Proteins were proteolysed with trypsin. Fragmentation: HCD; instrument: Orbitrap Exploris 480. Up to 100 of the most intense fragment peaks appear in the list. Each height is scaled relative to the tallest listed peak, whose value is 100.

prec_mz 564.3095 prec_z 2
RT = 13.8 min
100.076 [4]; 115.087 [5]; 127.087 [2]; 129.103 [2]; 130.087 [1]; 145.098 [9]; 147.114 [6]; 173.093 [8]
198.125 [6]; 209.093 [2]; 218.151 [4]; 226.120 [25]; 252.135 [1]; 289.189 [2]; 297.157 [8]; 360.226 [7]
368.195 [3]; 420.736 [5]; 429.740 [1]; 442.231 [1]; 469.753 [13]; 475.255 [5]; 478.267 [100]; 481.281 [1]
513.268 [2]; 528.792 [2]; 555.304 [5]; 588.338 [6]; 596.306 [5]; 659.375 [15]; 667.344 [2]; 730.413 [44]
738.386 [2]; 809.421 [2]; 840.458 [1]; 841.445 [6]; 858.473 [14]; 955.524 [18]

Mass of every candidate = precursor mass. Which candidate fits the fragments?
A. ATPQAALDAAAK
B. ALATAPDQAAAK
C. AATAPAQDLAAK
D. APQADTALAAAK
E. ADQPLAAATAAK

Choice A, ATPQAALDAAAK.

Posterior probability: 99%
Annotation: y1 = 147.114 | y2 = 218.151 | y3 = 289.189 | y4 = 360.226 | y5 = 475.255 | y6 = 588.338 | y7 = 659.375 | y8 = 730.413 | y9 = 858.473 | y9++ = 429.740 | y10 = 955.524 | y10++ = 478.267 | y11++ = 528.792 | b2 = 173.093 | y1-H2O = 129.103 | y1-NH3 = 130.087 | y9-H2O = 840.458 | y9-NH3 = 841.445 | y9-H2O++ = 420.736 | y10-NH3++ = 469.753 | b3-H2O = 252.135 | a2 = 145.098 | parent-H2O++ = 555.304 | internal PQ-CO = 198.125 | internal PQ = 226.120 | internal PQA = 297.157 | internal PQAA = 368.195 | internal PQAAL = 481.281 | internal PQAALD = 596.306